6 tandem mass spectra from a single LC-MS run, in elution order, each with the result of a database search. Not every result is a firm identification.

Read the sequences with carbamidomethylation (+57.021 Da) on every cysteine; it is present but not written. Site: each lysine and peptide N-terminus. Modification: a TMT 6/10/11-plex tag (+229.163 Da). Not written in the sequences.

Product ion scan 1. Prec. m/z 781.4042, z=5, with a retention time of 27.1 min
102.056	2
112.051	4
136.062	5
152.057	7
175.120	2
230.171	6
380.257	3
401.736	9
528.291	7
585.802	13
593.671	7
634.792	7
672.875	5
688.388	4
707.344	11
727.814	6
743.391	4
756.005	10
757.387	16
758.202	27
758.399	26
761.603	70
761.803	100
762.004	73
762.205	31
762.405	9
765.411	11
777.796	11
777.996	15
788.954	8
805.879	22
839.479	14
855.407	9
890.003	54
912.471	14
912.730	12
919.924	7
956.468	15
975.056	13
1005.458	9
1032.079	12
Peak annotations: 175.120: y1 +R, 380.257: y4^2+ +QVK, 788.954: y9^2+, 839.479: y10^2+ +T, 890.003: y11^2+ +T, 593.671: y11^3+, 975.056: y13^2+ +GI, 1032.079: y14^2+ +N, 688.388: y14^3+, 401.736: b5^2+, 634.792: b9^2+, 855.407: b14^2+, 919.924: b15^2+ +E, 1005.458: b17^2+ +NG, 528.291: b8-98^2+, 585.802: b9-98^2+, 707.344: b12-98^2+, 956.468: b17-98^2+, 102.056: immonium E, 230.171: tag ion
Leading candidate: LSSERPS[Phospho]SDGEGVVENGITTCNGKEQVKR isolated at M+2 (40%) / LSSERPSS[Phospho]DGEGVVENGITTCNGKEQVKR isolated at M+2 (40%) / LS[Phospho]SERPSSDGEGVVENGITTCNGKEQVKR isolated at M+2 (10%) / LSS[Phospho]ERPSSDGEGVVENGITTCNGKEQVKR isolated at M+2 (5%)

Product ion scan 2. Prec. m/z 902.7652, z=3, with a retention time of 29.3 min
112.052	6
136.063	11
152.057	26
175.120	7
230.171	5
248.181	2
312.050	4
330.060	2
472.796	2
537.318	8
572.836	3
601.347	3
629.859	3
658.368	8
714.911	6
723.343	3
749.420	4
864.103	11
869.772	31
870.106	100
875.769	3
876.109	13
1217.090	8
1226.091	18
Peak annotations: 175.120: y1 +R, 723.343: y6, 472.796: b4^2+, 537.318: b5^2+ +E, 572.836: b6^2+ +A, 601.347: b7^2+ +G, 629.859: b8^2+ +G, 658.368: b9^2+ +G, 714.911: b10^2+ +I, 749.420: b11-98^2+, 1217.090: b19-98^2+, 869.772: precursor-98^3+, 230.171: tag ion, 870.106: precursor-98^3+ isotope
Leading candidate: VEKEEAGGGIS[Phospho]EEEAAQYDR isolated at M+1 (98%)

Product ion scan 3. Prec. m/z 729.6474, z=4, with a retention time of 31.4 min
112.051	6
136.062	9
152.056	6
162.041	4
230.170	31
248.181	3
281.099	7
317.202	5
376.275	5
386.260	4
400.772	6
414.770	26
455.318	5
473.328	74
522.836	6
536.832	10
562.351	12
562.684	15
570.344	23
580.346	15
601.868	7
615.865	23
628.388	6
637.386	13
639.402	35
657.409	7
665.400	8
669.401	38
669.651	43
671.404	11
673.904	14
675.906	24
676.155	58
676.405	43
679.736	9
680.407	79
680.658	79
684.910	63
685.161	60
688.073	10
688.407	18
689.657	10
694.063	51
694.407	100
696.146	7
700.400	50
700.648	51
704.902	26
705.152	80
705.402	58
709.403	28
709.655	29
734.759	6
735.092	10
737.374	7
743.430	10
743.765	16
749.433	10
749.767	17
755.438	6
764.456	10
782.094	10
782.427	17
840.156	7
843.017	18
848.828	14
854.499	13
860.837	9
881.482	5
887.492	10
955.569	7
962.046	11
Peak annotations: 376.275: y1 +K, 473.328: y2 +P, 737.374: y4 +PS[Phospho], 317.202: b1 +S, 414.770: b4^2+ +GPK, 536.832: b6^2+ +PF, 580.346: b7^2+ +S, 615.865: b8^2+ +A, 843.017: b10^2+ +PK, 562.351: b10^3+, 955.569: b12^2+ +PQ, 637.386: b12^3+, 455.318: y2-18, 639.402: y4-98, 704.902: precursor-98^4+, 230.170: tag ion, 562.684: b10^3+ isotope, 705.152: precursor-98^4+ isotope, 705.402: precursor-98^4+ 2nd isotope
Leading candidate: SGPKPFSAPKPQTS[Phospho]PS[Phospho]PK isolated at M+1 (75%) / SGPKPFSAPKPQT[Phospho]SPS[Phospho]PK isolated at M+1 (10%) / something unlisted (15%)

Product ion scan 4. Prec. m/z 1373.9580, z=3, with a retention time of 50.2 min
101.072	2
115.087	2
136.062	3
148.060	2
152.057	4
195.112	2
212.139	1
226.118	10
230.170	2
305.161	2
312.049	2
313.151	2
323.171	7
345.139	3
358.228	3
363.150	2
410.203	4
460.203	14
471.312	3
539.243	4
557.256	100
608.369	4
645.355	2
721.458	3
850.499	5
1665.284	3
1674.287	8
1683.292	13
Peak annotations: 148.060: y1 +E, 363.150: y3 +QS, 460.203: y4 +P, 557.256: y5 +P, 358.228: b1 +Q, 471.312: b2 +L, 608.369: b3 +H, 721.458: b4 +L, 850.499: b5 +E, 345.139: y3-18, 539.243: y5-18, 645.355: b10-98^2+, 195.112: PP internal, 226.118: QP internal, 313.151: PQS internal, 323.171: QPP internal, 410.203: PPQS internal, 101.072: immonium Q, 230.170: tag ion
Leading candidate: QLHLEGAS[Phospho]LELSDDDTESKTS[Phospho]DVNETQPPQSE isolated at M+2 (20%) / QLHLEGAS[Phospho]LELSDDDTES[Phospho]KTSDVNETQPPQSE isolated at M+2 (20%) / QLHLEGAS[Phospho]LELS[Phospho]DDDTESKTSDVNETQPPQSE isolated at M+2 (15%) / QLHLEGAS[Phospho]LELSDDDT[Phospho]ESKTSDVNETQPPQSE isolated at M+2 (5%) / something unlisted (40%)

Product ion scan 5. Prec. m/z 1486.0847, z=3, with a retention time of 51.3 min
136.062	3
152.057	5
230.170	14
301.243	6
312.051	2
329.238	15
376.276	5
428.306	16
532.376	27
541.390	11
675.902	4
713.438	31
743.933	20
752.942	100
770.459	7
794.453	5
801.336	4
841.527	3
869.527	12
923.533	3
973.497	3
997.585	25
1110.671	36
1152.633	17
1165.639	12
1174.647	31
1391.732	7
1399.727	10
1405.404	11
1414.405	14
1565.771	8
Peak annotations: 376.276: y1 +K, 532.376: y2 +R, 675.902: y9^2+, 752.942: y11^2+ +PG, 329.238: b1 +V, 428.306: b2 +V, 541.390: b3 +L, 713.438: b5 +GD, 770.459: b6 +G, 869.527: b7 +V, 997.585: b8 +Q, 1110.671: b9 +L, 743.933: y11-18^2+, 794.453: y12-98^2+, 1174.647: y20-98^2+, 301.243: a1, 841.527: a7, 230.170: tag ion
Leading candidate: VVLGDGVQLPPGDYSTT[Phospho]PGGTLFSTT[Phospho]PGGTRIIYDRK isolated at M+2 (40%) / VVLGDGVQLPPGDYS[Phospho]TTPGGTLFSTT[Phospho]PGGTRIIYDRK isolated at M+2 (15%) / VVLGDGVQLPPGDY[Phospho]STTPGGTLFSTT[Phospho]PGGTRIIYDRK isolated at M+2 (10%) / VVLGDGVQLPPGDYST[Phospho]TPGGTLFSTT[Phospho]PGGTRIIYDRK isolated at M+2 (5%) / something unlisted (30%)

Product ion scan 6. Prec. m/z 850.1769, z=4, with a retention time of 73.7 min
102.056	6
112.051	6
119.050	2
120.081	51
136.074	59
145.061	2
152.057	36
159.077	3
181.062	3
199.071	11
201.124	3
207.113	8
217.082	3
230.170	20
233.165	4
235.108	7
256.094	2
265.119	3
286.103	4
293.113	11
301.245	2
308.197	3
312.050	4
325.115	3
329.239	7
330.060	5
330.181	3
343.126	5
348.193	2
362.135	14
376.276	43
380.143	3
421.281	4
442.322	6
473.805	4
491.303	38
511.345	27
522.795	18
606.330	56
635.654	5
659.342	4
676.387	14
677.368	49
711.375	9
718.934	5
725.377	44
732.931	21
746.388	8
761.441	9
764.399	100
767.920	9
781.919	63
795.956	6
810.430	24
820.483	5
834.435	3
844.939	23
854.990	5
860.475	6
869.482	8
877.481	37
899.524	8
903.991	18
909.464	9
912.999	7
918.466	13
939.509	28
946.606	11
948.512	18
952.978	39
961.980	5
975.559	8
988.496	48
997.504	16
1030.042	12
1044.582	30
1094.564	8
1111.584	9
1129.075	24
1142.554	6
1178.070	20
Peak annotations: 376.276: y1 +K, 491.303: y2 +D, 606.330: y3 +D, 677.368: y4 +A, 764.399: y5 +S, 877.481: y6 +L, 1111.584: y8 +SF, 329.239: b1 +V, 442.322: b2 +L, 975.559: b6, 1142.554: b7 +S[Phospho], 725.377: b10^2+ +PPL, 781.919: b11^2+ +I, 810.430: b12^2+ +G, 918.466: b14^2+ +SE, 961.980: b15^2+ +S, 997.504: b16^2+ +A, 330.181: y4-18^2+, 746.388: y5-18, 1094.564: y8-17, 511.345: b3-98, 1044.582: b7-98, 522.795: b7-98^2+, 676.387: b10-98^2+, 732.931: b11-98^2+, 761.441: b12-98^2+, 844.939: b13-18^2+, 869.482: b14-98^2+, 909.464: b14-18^2+, 912.999: b15-98^2+, 952.978: b15-18^2+, 948.512: b16-98^2+, 988.496: b16-18^2+, 1030.042: b17-98^2+, 1178.070: b19-18^2+, 301.245: a1, 145.061: GS internal, 159.077: SA internal, 199.071: SE-18 internal, 201.124: LS internal, 207.113: AY-28 internal, 217.082: SE internal, 235.108: AY internal, 265.119: YE-28 internal, 293.113: YE internal, 308.197: PPL internal, 348.193: SFL internal, 362.135: YES-18 internal, 380.143: YES internal, 421.281: PPLI internal, 102.056: immonium E, 120.081: immonium F, 136.074: immonium Y, 230.170: tag ion
Leading candidate: VLS[Phospho]PLRS[Phospho]PPLIGSESAYESFLSADDK isolated at M+1 (99%)

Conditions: Sampled organism(s): Homo sapiens. The study compares two structurally related multi-kinase inhibitors, foretinib and cabozantinib, in lung cancer cells to explain their different anticancer activity. This dataset holds IMAC phosphoproteomics of H1155 cells treated with either drug or DMSO in duplicate, with all six samples combined in one TMT 6-plex pool and split into fractions. Conditions of this sample: strain: NCI-H1155; material: cells; health: lung cancer cell line; dose: 1 µM; time: 3 h; extract: IMAC phosphopeptide enrichment; tmt channels: DMSO vehicle, foretinib, cabozantinib (duplicates each). Proteins were proteolysed with trypsin. Spectra from Q Exactive.